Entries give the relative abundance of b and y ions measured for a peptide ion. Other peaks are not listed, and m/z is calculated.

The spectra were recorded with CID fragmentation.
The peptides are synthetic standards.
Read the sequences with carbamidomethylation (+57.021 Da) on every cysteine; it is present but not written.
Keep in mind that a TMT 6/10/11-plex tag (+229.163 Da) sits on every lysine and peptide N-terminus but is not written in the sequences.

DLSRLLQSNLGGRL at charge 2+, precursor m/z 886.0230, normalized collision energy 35
1483.843[0.010] (b12)
1426.849[0.020] (y13)
1070.632[0.040] (y10)
957.548[0.030] (y9)
927.582[0.010] (b6)
844.464[0.030] (y8)
820.476[1.000] (b13^2+)
814.498[0.020] (b5)
742.425[0.050] (b12^2+)
716.405[0.030] (y7)
713.928[0.620] (y13^2+)
701.414[0.050] (b4)
685.404[0.040] (b10^2+)
657.386[0.320] (y12^2+)
629.373[0.060] (y6)
628.862[0.020] (b9^2+)
613.870[0.010] (y11^2+)
458.281[0.010] (b2)
402.246[0.010] (y4)
345.197[0.060] (b1)

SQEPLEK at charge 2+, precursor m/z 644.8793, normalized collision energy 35
972.556[0.090] (y6)
913.483[0.240] (b6)
844.498[0.120] (y5)
784.440[0.090] (b5)
715.455[1.000] (y4)
671.356[0.030] (b4)
618.402[0.130] (y3)
574.303[0.810] (b3)
505.318[0.140] (y2)
486.782[0.030] (y6^2+)
445.261[0.160] (b2)
422.753[0.010] (y5^2+)
376.276[0.380] (y1)
358.231[0.030] (y4^2+)
317.202[0.100] (b1)

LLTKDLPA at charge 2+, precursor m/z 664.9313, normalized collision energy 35
1142.755[0.030] (b6)
1029.671[0.020] (b5)
986.608[0.050] (y7)
873.524[0.040] (y6)
772.477[0.010] (y5)
620.407[0.030] (b7^2+)
571.881[0.560] (b6^2+)
557.386[0.030] (b3)
515.339[1.000] (b5^2+)
493.808[0.010] (y7^2+)
457.826[0.020] (b4^2+)
456.338[0.020] (b2)
343.254[0.040] (b1)

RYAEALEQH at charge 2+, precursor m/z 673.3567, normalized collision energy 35
1190.637[0.590] (b8)
1062.578[0.400] (b7)
960.442[0.040] (y8)
933.536[0.200] (b6)
820.451[0.080] (b5)
797.379[0.020] (y7)
749.414[0.210] (b4)
726.342[0.030] (y6)
620.372[0.100] (b3)
597.299[0.440] (y5)
595.822[1.000] (b8^2+)
549.335[0.060] (b2)
531.793[0.570] (b7^2+)
526.262[0.070] (y4)
467.271[0.070] (b6^2+)
413.178[0.050] (y3)
410.729[0.020] (b5^2+)
386.271[0.040] (b1)
375.211[0.030] (b4^2+)
284.135[0.030] (y2)

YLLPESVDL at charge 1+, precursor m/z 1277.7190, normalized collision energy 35
1146.624[0.780] (b8)
1031.597[0.280] (b7)
932.529[0.240] (b6)
885.493[0.010] (y8)
845.497[0.230] (b5)
772.409[0.040] (y7)
716.454[0.020] (b4)
659.325[0.120] (y6)
619.402[1.000] (b3)
506.318[0.380] (b2)
393.234[0.120] (b1)

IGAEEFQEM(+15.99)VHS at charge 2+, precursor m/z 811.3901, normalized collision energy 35
1379.671[0.200] (b10)
1280.603[0.600] (b9)
1133.568[0.400] (b8)
1004.525[0.400] (b7)
876.466[0.600] (b6)
746.314[0.600] (y6)
729.398[1.000] (b5)
600.355[0.600] (b4)
471.313[0.200] (b3)
343.254[0.400] (b1)
342.177[0.200] (y3)
243.109[0.400] (y2)

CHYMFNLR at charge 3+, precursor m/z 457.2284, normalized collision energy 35
843.418[0.140] (y6)
821.364[0.010] (b4)
690.323[0.080] (b3)
680.355[0.660] (y5)
598.283[0.090] (b7^2+)
549.314[0.950] (y4)
541.741[0.070] (b6^2+)
527.260[1.000] (b2)
490.742[0.040] (y7^2+)
484.720[0.050] (b5^2+)
422.213[0.210] (y6^2+)
411.185[0.250] (b4^2+)
402.246[0.180] (y3)
390.201[0.090] (b1)
345.665[0.660] (b3^2+)
340.681[0.030] (y5^2+)
288.203[0.030] (y2)
264.134[0.230] (b2^2+)
175.119[0.100] (y1)

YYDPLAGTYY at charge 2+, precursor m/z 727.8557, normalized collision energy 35
1110.567[1.000] (b8)
1009.519[0.250] (b7)
952.498[0.583] (b6)
881.461[0.583] (b5)
784.388[0.083] (y7)
671.324[0.333] (b3)
574.251[0.333] (y5)
556.297[0.834] (b2)
503.214[0.167] (y4)
446.192[0.083] (y3)
345.145[0.667] (y2)

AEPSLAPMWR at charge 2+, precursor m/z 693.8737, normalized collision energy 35
1212.628[0.090] (b9)
1086.540[0.150] (y9)
1026.549[0.140] (b8)
957.497[1.000] (y8)
895.509[0.020] (b7)
860.445[0.040] (y7)
798.456[0.460] (b6)
773.413[0.040] (y6)
727.419[0.180] (b5)
660.329[0.090] (y5)
614.335[0.070] (b4)
589.292[0.140] (y4)
527.303[0.020] (b3)
430.726[0.070] (y7^2+)
430.250[0.520] (b2)
387.210[0.020] (y6^2+)
361.198[0.020] (y2)
330.668[0.010] (y5^2+)
301.207[0.270] (b1)

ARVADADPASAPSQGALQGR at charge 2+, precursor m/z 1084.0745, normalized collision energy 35
1425.708[0.150] (y15)
1254.664[0.010] (b11)
1239.644[1.000] (y13)
997.019[0.010] (b19^2+)
984.522[0.010] (y10)
968.508[0.010] (b18^2+)
928.505[0.880] (b7)
913.485[0.020] (y9)
813.478[0.010] (b6)
742.441[0.320] (b5)
627.414[0.010] (b4)